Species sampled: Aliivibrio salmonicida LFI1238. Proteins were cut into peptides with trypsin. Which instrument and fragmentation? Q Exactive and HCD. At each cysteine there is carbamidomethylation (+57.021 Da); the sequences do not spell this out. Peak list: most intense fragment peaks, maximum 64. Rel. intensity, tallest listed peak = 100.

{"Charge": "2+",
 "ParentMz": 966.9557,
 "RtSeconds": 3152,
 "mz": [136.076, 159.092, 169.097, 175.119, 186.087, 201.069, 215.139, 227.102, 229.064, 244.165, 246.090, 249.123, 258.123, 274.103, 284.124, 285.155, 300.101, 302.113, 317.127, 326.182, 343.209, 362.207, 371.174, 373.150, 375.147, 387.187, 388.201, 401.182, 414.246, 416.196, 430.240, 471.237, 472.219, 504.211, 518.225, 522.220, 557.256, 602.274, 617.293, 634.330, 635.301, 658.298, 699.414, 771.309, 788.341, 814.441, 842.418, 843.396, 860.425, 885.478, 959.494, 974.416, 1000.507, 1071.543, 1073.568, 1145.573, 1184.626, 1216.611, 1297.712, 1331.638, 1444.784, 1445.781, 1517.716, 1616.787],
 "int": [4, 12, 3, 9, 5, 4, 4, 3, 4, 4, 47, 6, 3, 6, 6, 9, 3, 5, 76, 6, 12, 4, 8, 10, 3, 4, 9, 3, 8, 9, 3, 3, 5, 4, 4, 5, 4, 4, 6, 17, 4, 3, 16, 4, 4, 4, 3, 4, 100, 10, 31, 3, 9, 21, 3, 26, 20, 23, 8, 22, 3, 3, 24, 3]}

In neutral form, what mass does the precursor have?
The expression (m/z − 1.00728) × 2 evaluates to 1931.897 Da.

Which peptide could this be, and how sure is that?
MNAVWDAWVPEGYAPAR - 0.99

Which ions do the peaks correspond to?
136.076 = Imm-Y | 159.092 = Imm-W | 169.097 = int(AP) | 175.119 = y1 | 186.087 = int(NA) | 227.102 = int(PE) | 229.064 = b2-17 | 246.090 = b2 | 258.123 = int(AW) | 284.124 = int(PEG) | 285.155 = int(NAV) | 300.101 = b3-17 | 302.113 = int(WD) | 317.127 = b3 | 326.182 = y3-17 | 343.209 = y3 | 373.150 = int(WDA) | 388.201 = a4 | 401.182 = int(VWD) | 414.246 = y4 | 416.196 = b4 | 471.237 = int(NAVW) | 472.219 = int(AVWD) | 518.225 = int(PEGYA) | 602.274 = b5 | 634.330 = y6 | 771.309 = b7-17 | 788.341 = b7 | 842.418 = y8-18 | 843.396 = y8-17 | 860.425 = y8 | 959.494 = y9 | 974.416 = b8 | 1145.573 = y10 | 1216.611 = y11 | 1331.638 = y12 | 1517.716 = y13 | 1616.787 = y14
Probable co-eluting peptide: ITGDTFIIADADGLVTGPR, charge 2, m/z 966.50; its peaks: 215.139 = b2 | 387.187 = b4 | 430.240 = y4 | 635.301 = b6 | 699.414 = y7 | 814.441 = y8 | 885.478 = y9 | 1000.507 = y10 | 1071.543 = y11 | 1184.626 = y12 | 1297.712 = y13 | 1444.784 = y14